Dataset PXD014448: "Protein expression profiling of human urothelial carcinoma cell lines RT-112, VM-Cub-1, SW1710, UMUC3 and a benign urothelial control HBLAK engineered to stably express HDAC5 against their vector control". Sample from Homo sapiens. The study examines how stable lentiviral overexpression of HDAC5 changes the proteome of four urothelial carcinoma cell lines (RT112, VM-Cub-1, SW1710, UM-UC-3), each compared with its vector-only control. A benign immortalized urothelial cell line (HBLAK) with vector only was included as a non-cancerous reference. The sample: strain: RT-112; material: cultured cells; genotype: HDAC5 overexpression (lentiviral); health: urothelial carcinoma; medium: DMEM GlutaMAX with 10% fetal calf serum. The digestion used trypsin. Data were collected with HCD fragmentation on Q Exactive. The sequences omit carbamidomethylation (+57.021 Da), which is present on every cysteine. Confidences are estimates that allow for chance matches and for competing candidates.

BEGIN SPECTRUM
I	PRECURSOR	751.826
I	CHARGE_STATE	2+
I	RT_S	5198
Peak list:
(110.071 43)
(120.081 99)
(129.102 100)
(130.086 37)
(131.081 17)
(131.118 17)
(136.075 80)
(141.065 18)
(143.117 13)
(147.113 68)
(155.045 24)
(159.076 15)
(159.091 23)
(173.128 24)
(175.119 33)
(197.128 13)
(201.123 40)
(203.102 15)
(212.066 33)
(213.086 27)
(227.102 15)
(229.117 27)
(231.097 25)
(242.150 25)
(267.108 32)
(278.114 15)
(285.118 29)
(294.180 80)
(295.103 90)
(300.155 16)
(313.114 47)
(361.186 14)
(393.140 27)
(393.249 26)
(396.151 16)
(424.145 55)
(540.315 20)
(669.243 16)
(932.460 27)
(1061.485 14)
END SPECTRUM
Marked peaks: 147.11 (y1 +K), 294.18 (y2 +F), 393.25 (y3 +V), 540.32 (y4 +F), 932.46 (y7 +DYN), 1061.49 (y8 +E), 155.05 (b2 +GN[-17.0265]), 212.07 (b3 +G), 313.11 (b4 +T), 129.10 (y1-18), 130.09 (y1-17), 295.10 (b4-18), 424.15 (b5-18), 285.12 (a4), 131.08 (GT-28 internal), 141.07 (GT-18 internal), 159.08 (GT internal), 203.10 (TE-28 internal), 213.09 (TE-18 internal), 231.10 (TE internal), 278.11 (YN internal), 361.19 (NFV internal), 393.14 (DYN internal), 120.08 (imm(F)), 136.08 (imm(Y))
Proposed peptide: GN[-17.0265]GTEEDYNFVFK 0.70
Neutral mass: 1501.637 Da